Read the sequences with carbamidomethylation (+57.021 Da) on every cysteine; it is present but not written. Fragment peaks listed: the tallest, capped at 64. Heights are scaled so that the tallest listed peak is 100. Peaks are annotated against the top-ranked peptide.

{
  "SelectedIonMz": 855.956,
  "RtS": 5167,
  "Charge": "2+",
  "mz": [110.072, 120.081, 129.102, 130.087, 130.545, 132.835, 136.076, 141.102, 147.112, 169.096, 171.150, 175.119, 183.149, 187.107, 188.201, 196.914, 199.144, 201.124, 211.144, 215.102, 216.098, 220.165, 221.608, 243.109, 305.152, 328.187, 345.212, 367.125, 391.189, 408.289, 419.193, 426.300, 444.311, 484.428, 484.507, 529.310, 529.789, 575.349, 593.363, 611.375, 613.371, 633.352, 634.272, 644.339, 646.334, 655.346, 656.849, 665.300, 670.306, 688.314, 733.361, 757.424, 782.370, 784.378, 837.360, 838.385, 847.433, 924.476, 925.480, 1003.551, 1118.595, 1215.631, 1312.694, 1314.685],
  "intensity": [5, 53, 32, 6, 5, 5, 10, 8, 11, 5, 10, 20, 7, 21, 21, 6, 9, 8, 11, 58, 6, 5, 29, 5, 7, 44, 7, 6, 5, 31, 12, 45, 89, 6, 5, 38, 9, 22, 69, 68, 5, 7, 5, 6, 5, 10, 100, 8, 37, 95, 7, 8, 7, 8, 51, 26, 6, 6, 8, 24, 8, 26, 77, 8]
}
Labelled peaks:
y1	175.119
y5	529.310
y6	644.339
y7	757.424
y9	1003.551
y10	1118.595
y11	1215.631
y12	1312.694
y12++	656.849
b2	215.102
b3	328.187
a2	187.107
prec-NH3++	847.433
F immonium	120.081
Sequences that fit:
1) DVIAPPDFVLDSPIGR	0.99
Calculated mass: 1709.8988 Da
Explained intensity: 36%
Protein's organism: Homo sapiens
Neutral mass: 1709.897 Da
Stretches of unproven order: D1-V2, F8-V9, S12-G15

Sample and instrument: The sample analysed here came from Homo sapiens. Peptides were fragmented with HCD.